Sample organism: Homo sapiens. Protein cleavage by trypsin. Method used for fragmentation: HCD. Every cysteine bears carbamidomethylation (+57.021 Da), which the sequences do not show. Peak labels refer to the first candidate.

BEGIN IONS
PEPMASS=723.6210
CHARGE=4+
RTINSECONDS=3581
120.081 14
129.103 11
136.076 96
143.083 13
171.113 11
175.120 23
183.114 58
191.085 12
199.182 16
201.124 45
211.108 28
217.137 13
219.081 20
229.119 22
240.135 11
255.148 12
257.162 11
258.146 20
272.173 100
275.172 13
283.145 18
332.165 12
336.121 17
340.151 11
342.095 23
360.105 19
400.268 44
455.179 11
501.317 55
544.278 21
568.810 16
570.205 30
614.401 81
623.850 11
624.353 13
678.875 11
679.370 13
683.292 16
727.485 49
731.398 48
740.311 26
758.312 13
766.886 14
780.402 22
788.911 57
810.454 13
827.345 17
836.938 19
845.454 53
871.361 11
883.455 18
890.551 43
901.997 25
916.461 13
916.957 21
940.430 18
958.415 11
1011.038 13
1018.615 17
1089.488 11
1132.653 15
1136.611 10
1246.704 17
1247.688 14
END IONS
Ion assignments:
  136.076 imm. Y
  171.113 internal LG
  175.120 y1
  191.085 internal SM-CO
  201.124 a2
  211.108 b2-H2O
  219.081 internal SM
  229.119 b2
  240.135 internal GLS-H2O
  255.148 y2-NH3
  258.146 internal GLS
  272.173 y2
  332.165 internal LSM
  340.151 b3-H2O
  342.095 internal EDD-H2O
  360.105 internal EDD
  400.268 y3
  455.179 b4-H2O
  501.317 y4
  570.205 b5-H2O
  614.401 y5
  623.850 y10++
  624.353 y10++ iso1
  678.875 y11-H2O++
  679.370 y11-NH3++
  683.292 b6-H2O
  727.485 y6
  731.398 y12++
  740.311 b7-H2O
  780.402 y13-NH3++
  788.911 y13++
  836.938 y14-NH3++
  845.454 y14++
  890.551 y7
  901.997 y15++
  940.430 b9-H2O
  1011.038 y17++
  1018.615 y8
  1089.488 b10
  1132.653 y9
  1246.704 y10
Proposed peptide: EVEDDLGLSMLIDSQNNQYILTKPR
Assignment confidence: near certain, 99%
PTMs: none
Molecular formula: C124H203N33O44S
Theoretical neutral mass: 2890.4382 Da
Precursor mass error: +5.8 ppm
Backbone bonds with an ion: 16 of 24
Source protein: Transmembrane and coiled-coil domain-containing protein 3 (TMCO3, Q6UWJ1)
Location: 235-259